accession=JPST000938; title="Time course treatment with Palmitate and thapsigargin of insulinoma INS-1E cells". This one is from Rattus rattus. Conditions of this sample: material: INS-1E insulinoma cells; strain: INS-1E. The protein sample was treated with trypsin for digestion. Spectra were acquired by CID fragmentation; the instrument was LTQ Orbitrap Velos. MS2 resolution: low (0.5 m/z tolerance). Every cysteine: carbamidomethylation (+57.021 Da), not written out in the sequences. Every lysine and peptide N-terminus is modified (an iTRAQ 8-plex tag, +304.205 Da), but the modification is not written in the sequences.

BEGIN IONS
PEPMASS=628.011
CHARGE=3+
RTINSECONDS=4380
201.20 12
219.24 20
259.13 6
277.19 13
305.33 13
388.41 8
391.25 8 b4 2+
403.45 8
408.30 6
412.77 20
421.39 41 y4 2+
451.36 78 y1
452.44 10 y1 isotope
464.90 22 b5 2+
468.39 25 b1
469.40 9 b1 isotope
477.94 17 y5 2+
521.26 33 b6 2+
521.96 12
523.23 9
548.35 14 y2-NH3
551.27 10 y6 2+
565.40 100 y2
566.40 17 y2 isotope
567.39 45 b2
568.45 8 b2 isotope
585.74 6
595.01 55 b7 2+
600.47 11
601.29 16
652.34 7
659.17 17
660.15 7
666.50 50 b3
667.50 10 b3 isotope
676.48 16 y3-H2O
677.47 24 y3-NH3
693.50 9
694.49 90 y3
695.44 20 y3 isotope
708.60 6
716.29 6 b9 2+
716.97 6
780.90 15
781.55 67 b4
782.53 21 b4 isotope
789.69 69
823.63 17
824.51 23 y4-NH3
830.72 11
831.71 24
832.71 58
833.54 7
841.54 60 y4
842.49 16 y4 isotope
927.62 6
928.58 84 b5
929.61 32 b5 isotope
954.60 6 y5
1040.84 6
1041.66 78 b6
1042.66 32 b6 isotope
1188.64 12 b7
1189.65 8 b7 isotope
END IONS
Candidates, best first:
#1 YVVDFLM(ox)ENK (confidence 99%)
Mods: oxidation on M7
Molecular formula: C72[13C]14H136N18[15N]2O24S
Cleavages seen: 9 of 9
Protein match: Translation initiation factor eIF2B subunit gamma (Eif2b3, P70541)
Location: 210-219
Neutral mass: 1881.011 Da
Residues the ladder does not order: none